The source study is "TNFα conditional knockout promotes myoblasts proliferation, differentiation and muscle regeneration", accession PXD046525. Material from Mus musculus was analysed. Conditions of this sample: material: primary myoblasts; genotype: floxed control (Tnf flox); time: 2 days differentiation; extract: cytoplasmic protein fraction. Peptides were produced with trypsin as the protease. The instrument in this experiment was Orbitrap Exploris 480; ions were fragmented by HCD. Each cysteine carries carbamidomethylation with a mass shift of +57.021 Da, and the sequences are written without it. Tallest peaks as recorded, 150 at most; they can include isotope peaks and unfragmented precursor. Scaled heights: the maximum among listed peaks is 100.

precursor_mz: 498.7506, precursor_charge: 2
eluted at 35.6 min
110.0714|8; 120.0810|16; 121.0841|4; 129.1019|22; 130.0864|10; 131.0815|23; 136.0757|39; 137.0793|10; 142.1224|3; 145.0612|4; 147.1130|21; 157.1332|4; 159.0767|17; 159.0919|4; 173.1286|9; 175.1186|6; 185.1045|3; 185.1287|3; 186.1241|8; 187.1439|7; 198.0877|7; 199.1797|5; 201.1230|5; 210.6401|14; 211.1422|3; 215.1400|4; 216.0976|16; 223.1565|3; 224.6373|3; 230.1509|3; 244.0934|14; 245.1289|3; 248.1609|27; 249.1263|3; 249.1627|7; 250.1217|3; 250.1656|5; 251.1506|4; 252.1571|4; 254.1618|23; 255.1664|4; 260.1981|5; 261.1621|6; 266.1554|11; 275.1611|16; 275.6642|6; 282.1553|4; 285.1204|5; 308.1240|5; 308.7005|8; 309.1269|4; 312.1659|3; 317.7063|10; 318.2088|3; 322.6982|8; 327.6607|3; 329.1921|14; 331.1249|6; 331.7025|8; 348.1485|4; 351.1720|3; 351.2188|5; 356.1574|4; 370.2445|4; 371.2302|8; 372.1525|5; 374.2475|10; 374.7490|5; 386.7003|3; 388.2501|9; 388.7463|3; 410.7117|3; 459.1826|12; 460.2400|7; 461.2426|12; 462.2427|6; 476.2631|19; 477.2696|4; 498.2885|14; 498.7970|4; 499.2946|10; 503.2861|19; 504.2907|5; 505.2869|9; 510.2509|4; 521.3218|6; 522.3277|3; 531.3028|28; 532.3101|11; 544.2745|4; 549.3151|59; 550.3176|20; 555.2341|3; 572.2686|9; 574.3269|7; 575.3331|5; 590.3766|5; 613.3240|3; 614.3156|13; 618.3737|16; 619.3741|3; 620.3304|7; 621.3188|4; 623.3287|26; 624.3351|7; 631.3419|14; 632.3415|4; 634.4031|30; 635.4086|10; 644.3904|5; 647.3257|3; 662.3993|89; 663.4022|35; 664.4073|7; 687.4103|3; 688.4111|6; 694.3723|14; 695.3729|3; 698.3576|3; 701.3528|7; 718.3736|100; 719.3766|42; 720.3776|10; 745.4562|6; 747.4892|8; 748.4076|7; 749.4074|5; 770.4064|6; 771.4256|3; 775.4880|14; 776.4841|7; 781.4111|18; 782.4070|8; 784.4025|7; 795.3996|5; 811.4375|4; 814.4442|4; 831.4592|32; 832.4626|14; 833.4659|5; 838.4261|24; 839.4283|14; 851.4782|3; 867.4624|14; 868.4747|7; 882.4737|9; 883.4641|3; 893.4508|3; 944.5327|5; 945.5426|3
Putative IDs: {"SAGSAFFPGR": "99%"}
Monoisotopic mass: 995.4825 Da; Share of listed intensity explained: 16%; Organism: Mus musculus; Order not fixed by the main ion series: S1-A2, P8-G9
Annotated peaks: y1 = 175.12; y3 = 329.19; y4 = 476.26; y5 = 623.33; y5 2+ = 312.17; y6 = 694.37; y7 = 781.41; y8 = 838.43; b2 = 159.08; b3 = 216.10; y8-H2O 2+ = 410.71; b3-H2O = 198.09; b4-H2O = 285.12; b5-H2O = 356.16; a2 = 131.08; imm. F = 120.08; imm. F isotope = 121.08; y4 isotope = 477.27; y5 isotope = 624.34; y6 isotope = 695.37; y8 isotope = 839.43